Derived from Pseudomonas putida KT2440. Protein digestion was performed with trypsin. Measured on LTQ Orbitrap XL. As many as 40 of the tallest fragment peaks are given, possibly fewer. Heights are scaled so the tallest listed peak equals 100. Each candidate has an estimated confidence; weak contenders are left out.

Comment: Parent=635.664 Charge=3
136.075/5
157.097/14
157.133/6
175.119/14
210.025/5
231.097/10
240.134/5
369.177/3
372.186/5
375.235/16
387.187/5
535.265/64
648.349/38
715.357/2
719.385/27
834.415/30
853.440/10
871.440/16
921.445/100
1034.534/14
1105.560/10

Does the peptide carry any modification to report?
Yes. Mods: carbamidomethylation on C15.

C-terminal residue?
The residue is arginine (R).

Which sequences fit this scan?
GVTELTAQAISDAIC[+57.0215]SIR (confidence 99%)

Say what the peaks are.
  175.119 y1
  375.235 y3
  535.265 y4
  648.349 y5
  719.385 y6
  834.415 y7
  921.445 y8
  1034.534 y9
  1105.560 y10
  157.097 b2
  387.187 b4
  240.134 b3-H2O
  369.177 b4-H2O
  853.440 b9-H2O
  231.097 TE internal
  372.186 TAQA internal

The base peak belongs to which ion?
The m/z 921.445 peak is y8, meaning the last 8 residues (SDAICSIR), charge 1+.